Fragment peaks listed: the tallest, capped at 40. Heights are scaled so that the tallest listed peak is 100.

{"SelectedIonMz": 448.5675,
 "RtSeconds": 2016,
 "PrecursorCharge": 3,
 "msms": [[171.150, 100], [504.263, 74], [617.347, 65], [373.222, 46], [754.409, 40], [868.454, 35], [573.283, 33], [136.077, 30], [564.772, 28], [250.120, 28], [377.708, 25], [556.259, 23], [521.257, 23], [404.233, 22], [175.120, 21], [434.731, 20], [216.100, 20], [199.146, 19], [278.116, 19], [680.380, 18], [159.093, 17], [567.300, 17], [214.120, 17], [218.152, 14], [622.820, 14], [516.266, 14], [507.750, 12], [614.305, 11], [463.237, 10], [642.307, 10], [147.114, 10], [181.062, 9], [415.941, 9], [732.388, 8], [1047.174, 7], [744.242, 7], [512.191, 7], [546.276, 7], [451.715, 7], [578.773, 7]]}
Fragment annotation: 175.120 y1, 373.222 y3, 504.263 y4, 617.347 y5, 754.409 y6, 377.708 y6^2, 868.454 y7, 434.731 y7^2, 516.266 y8^2, 573.283 y9^2, 622.820 y10^2, 199.146 b2, 507.750 y8-17^2, 564.772 y9-17^2, 614.305 y10-17^2, 171.150 a2, 214.120 int(VN), 250.120 int(NY-28), 278.116 int(NY), 136.077 imm Y
Interpretation: VVNYNHLMPTR
How sure: 99%
PTMs: none | Chemical formula: C59H94N18O16S | Matched intensity: 72% | Protein match: 60S ribosomal protein L27 (LOC113502118, A0A7E5WF28) | Residues: 74-84 | Organism: Trichoplusia ni | Residues the ladder does not order: P9-T10

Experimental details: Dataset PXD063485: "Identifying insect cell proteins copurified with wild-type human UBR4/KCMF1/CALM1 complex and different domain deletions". The sample was prepared from Trichoplusia ni. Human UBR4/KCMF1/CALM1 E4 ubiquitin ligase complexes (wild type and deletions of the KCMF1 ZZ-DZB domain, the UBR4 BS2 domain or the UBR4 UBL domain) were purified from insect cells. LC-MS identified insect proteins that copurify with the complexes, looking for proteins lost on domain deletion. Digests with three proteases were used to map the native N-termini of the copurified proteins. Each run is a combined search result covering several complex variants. The sample: strain: High Five cells; material: purified recombinant human UBR4/KCMF1/CALM1 complex with copurified insect proteins; extract: HisTrap affinity and size-exclusion purification. The sample was digested using trypsin. The instrument was Orbitrap Exploris 480, and the fragmentation method was HCD.